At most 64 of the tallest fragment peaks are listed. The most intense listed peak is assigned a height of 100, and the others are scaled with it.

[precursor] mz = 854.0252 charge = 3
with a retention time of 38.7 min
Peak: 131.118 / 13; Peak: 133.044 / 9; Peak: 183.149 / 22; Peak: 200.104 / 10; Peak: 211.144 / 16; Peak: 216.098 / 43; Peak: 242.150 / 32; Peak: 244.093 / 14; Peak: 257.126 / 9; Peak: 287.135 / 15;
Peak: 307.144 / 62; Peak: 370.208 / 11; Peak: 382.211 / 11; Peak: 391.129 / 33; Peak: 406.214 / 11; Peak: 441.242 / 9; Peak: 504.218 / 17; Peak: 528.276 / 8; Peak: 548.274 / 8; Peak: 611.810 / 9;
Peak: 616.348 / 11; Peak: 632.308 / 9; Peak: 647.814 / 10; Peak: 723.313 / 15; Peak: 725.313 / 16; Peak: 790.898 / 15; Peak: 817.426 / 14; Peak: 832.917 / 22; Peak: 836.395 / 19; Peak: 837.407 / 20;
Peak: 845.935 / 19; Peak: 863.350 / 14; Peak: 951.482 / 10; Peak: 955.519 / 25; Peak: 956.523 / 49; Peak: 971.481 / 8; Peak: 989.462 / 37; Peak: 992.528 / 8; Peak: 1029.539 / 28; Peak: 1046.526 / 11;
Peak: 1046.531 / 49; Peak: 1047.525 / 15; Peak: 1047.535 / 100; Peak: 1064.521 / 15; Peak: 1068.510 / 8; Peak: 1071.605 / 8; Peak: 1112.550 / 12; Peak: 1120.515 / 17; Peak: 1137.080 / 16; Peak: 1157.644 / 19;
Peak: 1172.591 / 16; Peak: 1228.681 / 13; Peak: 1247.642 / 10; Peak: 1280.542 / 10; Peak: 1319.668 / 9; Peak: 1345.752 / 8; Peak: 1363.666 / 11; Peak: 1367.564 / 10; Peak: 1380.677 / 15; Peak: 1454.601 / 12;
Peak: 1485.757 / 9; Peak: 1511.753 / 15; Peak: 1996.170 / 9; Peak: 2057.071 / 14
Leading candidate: [+57.0215]-DAM[+15.9949]IC[+57.0215]AGASGVSSC[+57.0215]MGDSGGPLVC[+57.0215]K
Chance of being right: 60%
Could also be: D[+57.0215]AM[+15.9949]IC[+57.0215]AGASGVSSC[+57.0215]MGDSGGPLVC[+57.0215]K, 15%
The fragments leave the site open.
Ions assigned under the best match:
Peak: 131.118 / 13 <n/a>; Peak: 133.044 / 9 <imm. C(cam)>; Peak: 183.149 / 22 <n/a>; Peak: 200.104 / 10 <int AGA>; Peak: 211.144 / 16 <n/a>; Peak: 216.098 / 43 <a2>; Peak: 242.150 / 32 <n/a>; Peak: 244.093 / 14 <b2>; Peak: 257.126 / 9 <n/a>; Peak: 287.135 / 15 <int AGAS>;
Peak: 307.144 / 62 <y2>; Peak: 370.208 / 11 <n/a>; Peak: 382.211 / 11 <n/a>; Peak: 391.129 / 33 <b3>; Peak: 406.214 / 11 <y3>; Peak: 441.242 / 9 <n/a>; Peak: 504.218 / 17 <b4>; Peak: 528.276 / 8 <n/a>; Peak: 548.274 / 8 <n/a>; Peak: 611.810 / 9 <n/a>;
Peak: 616.348 / 11 <y5>; Peak: 632.308 / 9 <n/a>; Peak: 647.814 / 10 <n/a>; Peak: 723.313 / 15 <n/a>; Peak: 725.313 / 16 <n/a>; Peak: 790.898 / 15 <n/a>; Peak: 817.426 / 14 <y8>; Peak: 832.917 / 22 <n/a>; Peak: 836.395 / 19 <n/a>; Peak: 837.407 / 20 <n/a>;
Peak: 845.935 / 19 <n/a>; Peak: 863.350 / 14 <b8>; Peak: 951.482 / 10 <n/a>; Peak: 955.519 / 25 <n/a>; Peak: 956.523 / 49 <n/a>; Peak: 971.481 / 8 <y10-H2O>; Peak: 989.462 / 37 <y10>; Peak: 992.528 / 8 <n/a>; Peak: 1029.539 / 28 <n/a>; Peak: 1046.526 / 11 <n/a>;
Peak: 1046.531 / 49 <n/a>; Peak: 1047.525 / 15 <n/a>; Peak: 1047.535 / 100 <n/a>; Peak: 1064.521 / 15 <n/a>; Peak: 1068.510 / 8 <n/a>; Peak: 1071.605 / 8 <n/a>; Peak: 1112.550 / 12 <n/a>; Peak: 1120.515 / 17 <y11>; Peak: 1137.080 / 16 <n/a>; Peak: 1157.644 / 19 <n/a>;
Peak: 1172.591 / 16 <n/a>; Peak: 1228.681 / 13 <n/a>; Peak: 1247.642 / 10 <n/a>; Peak: 1280.542 / 10 <b13>; Peak: 1319.668 / 9 <n/a>; Peak: 1345.752 / 8 <n/a>; Peak: 1363.666 / 11 <n/a>; Peak: 1367.564 / 10 <y13>; Peak: 1380.677 / 15 <n/a>; Peak: 1454.601 / 12 <y14>;
Peak: 1485.757 / 9 <n/a>; Peak: 1511.753 / 15 <n/a>; Peak: 1996.170 / 9 <n/a>; Peak: 2057.071 / 14 <n/a>

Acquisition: The sample was digested using trypsin. The peptide ions were fragmented by HCD.